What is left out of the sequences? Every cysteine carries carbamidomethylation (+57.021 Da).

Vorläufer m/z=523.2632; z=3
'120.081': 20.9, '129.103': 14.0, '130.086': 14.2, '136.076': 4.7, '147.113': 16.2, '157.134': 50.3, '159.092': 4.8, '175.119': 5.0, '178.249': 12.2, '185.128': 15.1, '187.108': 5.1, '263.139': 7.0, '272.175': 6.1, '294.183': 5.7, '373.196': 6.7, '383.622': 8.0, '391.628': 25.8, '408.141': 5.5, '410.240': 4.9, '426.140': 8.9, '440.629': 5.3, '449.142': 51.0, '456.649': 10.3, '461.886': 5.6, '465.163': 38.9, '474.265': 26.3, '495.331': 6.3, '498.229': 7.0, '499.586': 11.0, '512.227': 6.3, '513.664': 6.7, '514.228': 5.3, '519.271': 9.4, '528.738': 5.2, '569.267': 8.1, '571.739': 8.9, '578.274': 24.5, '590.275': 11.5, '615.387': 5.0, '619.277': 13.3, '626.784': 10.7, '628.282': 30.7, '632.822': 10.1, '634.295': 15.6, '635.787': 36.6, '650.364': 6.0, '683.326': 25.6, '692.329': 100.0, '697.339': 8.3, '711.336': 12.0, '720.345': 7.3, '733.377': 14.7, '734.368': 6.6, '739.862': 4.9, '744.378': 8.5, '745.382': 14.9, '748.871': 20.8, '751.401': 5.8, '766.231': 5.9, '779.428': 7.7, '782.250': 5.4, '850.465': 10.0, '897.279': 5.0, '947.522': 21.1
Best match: ALLDVMVNEVGLEK plus a calcium ion in place of two protons (+37.947 Da), site not determined
Assignment confidence: low
Other possibilities: -
Observed mass: 1566.768 Da
Fragment annotation:
ion	m/z
y1	147.11
y9++	528.74
y10++	578.27
y11++	635.79
y12++	692.33
y12+++	461.89
y13++	748.87
y13+++	499.59
b2	185.13
y1-H2O	129.10
y1-NH3	130.09
y10-H2O++	569.27
y11-H2O++	626.78
y12-H2O++	683.33
y13-H2O++	739.86
a2	157.13

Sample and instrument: The analysed material came from Moorella thermoacetica ATCC 39073. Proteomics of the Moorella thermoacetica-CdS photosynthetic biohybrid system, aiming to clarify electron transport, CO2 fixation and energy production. Sample conditions: strain: ATCC 39073. Proteolysis: trypsin. Setup: Orbitrap Fusion Lumos, HCD.